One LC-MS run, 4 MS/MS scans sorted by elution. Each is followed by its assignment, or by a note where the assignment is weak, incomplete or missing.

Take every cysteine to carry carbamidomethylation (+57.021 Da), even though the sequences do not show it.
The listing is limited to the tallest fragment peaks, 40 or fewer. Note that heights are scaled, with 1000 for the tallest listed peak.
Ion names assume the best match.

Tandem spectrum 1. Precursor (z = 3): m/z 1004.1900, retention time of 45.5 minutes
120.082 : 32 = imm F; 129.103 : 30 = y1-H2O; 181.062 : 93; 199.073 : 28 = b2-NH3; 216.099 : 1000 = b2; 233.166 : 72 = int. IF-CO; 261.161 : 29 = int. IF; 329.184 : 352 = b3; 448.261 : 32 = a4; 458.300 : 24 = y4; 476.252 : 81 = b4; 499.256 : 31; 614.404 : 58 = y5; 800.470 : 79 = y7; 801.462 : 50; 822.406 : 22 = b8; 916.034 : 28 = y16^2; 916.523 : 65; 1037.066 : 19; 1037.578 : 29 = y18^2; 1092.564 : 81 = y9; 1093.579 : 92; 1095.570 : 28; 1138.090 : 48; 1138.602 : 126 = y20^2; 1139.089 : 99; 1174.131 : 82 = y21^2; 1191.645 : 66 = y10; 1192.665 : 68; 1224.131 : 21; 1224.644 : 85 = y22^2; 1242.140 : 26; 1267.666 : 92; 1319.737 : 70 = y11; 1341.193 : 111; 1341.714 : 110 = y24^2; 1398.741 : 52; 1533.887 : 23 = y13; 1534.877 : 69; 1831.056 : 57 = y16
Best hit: SQIFSTASDN[+0.9840]QPTVTIKVYEGERPLTK
Probability: 0.40
Alternative assignments: SQIFSTASDNQPTVTIKVYEGERPLTK isolated at M+1 0.30; SQIFSTASDNQ[+0.9840]PTVTIKVYEGERPLTK 0.25

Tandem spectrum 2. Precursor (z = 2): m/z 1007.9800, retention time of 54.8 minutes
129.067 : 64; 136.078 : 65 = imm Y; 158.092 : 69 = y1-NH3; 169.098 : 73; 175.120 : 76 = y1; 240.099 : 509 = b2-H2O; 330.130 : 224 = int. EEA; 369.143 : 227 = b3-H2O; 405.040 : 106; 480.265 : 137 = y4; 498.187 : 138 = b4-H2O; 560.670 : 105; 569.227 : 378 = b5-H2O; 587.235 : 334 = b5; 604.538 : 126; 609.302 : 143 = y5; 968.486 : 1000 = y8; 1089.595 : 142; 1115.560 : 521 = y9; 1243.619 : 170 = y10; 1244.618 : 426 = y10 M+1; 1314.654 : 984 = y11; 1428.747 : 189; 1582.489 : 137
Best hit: EQEEAIAQFPYVEFTGR isolated at M+1
Probability: 0.90

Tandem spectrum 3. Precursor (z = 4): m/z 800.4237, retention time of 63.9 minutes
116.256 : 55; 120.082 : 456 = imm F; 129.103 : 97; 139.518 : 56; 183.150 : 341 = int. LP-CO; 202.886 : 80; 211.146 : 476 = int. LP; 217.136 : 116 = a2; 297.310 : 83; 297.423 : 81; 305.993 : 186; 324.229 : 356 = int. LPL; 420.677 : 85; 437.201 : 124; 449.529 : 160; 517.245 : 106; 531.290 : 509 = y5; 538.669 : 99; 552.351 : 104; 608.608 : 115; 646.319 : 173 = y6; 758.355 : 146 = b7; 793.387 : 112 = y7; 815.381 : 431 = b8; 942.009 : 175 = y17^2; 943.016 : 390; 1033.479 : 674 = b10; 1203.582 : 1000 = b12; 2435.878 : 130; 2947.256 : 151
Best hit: PFPVDMAGFAVALPLLLDKPNAQFDSTAPR
Probability: 0.90

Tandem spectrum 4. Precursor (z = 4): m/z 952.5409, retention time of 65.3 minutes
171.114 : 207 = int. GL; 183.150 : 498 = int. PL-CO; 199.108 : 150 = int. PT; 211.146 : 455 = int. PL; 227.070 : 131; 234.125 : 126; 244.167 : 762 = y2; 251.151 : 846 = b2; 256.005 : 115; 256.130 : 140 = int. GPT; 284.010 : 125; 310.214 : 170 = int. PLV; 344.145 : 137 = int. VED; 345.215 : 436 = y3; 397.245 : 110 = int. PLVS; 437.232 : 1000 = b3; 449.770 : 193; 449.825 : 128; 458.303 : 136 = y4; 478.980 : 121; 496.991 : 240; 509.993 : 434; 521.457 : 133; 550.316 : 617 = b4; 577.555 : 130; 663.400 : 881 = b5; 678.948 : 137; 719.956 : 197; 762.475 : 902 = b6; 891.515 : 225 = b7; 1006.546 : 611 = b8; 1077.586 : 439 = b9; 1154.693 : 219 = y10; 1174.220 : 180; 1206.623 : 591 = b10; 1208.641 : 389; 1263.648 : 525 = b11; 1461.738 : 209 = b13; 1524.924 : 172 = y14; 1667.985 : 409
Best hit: LHWLLVEDAEGPTPLVSGLLAASGLLFTHLVVLTPK
Probability: 0.90

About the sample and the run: Derived from Homo sapiens. Proteins were cut into peptides with trypsin. The technique used to fragment the peptides was HCD.